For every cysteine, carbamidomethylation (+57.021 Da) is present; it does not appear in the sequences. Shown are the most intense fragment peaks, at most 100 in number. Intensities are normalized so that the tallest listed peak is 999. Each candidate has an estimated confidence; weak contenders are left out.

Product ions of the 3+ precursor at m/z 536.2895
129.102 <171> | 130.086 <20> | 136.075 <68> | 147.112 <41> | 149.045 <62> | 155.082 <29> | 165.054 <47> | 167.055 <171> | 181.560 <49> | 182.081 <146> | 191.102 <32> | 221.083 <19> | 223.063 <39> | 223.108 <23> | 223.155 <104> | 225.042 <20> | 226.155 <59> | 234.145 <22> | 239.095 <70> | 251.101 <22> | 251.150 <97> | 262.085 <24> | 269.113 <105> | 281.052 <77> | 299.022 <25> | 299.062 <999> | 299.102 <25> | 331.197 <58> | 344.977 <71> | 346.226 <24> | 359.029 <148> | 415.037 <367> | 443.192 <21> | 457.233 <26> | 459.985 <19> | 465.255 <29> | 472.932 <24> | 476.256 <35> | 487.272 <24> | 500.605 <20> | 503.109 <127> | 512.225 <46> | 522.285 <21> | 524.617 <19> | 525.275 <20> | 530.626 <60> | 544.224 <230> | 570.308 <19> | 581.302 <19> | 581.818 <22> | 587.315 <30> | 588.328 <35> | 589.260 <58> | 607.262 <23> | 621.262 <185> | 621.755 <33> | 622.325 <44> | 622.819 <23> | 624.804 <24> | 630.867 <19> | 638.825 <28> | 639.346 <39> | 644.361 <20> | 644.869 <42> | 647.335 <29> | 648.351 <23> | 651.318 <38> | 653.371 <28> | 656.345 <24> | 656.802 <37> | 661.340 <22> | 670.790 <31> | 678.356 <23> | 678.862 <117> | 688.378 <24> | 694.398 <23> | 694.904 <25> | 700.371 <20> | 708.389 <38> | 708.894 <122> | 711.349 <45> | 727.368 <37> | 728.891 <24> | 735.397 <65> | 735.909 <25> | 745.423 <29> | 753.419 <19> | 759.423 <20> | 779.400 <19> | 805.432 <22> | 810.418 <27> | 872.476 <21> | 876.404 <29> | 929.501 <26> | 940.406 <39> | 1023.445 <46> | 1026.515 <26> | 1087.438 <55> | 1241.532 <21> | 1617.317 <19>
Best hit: HLLGQEGPKTTNPSK - 90%
Modifications: none
Calculated mass: 1605.8475 Da
Bonds covered: 10 of 14
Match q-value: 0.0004
Source protein: Coatomer subunit gamma-1 (COPG1, Q9Y678)
Residues: 457-471
Specificity: one end was not made by the enzyme
Order not fixed by the main ion series: G4-E6, P8-K9
Peak annotations:
129.102 → y1-H2O
678.862 → y13²⁺
223.155 → a2
251.150 → b2
735.397 → y14²⁺
331.197 → y3
622.325 → y12²⁺
147.112 → y1
647.335 → y6
465.255 → y9²⁺
638.825 → b12²⁺
929.501 → y9
346.226 → b3-H2O
678.356 → b6
661.340 → b6-NH3
581.818 → b11²⁺
234.145 → y2
872.476 → y8
522.285 → b10-H2O²⁺
130.086 → y1-NH3

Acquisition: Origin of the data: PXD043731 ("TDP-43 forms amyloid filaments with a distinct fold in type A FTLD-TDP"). Taxonomy: Homo sapiens. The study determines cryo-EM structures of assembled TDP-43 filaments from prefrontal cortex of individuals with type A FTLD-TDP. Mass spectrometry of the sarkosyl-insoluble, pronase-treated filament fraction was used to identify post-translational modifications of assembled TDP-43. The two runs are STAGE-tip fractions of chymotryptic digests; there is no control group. The digest was prepared with chymotrypsin. Acquired on Orbitrap Eclipse with HCD.